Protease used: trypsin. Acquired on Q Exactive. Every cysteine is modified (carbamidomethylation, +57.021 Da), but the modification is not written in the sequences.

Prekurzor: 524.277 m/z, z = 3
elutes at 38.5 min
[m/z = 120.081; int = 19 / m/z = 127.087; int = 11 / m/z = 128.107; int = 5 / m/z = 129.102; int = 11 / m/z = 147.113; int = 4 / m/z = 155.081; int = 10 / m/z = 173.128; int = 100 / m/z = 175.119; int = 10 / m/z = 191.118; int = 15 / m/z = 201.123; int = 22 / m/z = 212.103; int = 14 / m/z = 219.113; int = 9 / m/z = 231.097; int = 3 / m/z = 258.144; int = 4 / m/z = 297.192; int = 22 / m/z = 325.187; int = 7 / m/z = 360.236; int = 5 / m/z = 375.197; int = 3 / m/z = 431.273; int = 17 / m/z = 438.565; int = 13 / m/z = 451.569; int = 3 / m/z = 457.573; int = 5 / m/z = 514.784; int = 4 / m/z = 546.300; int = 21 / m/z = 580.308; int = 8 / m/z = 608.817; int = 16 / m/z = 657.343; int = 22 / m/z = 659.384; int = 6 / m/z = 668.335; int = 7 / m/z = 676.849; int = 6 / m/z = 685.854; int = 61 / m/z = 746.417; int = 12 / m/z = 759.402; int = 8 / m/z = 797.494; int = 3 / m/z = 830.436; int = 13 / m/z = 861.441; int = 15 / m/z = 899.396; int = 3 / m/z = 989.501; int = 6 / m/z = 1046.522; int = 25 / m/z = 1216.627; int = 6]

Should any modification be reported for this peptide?
The answer is no.

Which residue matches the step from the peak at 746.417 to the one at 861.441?
Gap of 115.024 observed, consistent with residue mass 115.027 for aspartate (D).

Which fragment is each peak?
int(GP-CO) = 127.087, int(GP) = 155.081, a2 = 173.128, y1 = 175.119, b2 = 201.123, int(GPG) = 212.103, b3 = 258.144, int(GPGL) = 325.187, y3 = 360.236, y4 = 431.273, y13+++ = 438.565, y14+++ = 457.573, y5 = 546.300, y11++ = 580.308, y12++ = 608.817, y13++ = 657.343, y6 = 659.384, y14-H2O++ = 676.849, y14++ = 685.854, y7 = 746.417, y8 = 861.441, y9 = 989.501, y10 = 1046.522, y12 = 1216.627

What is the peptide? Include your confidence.
TVGPGLGQDSIDAGKR
Confidence: very high, 99%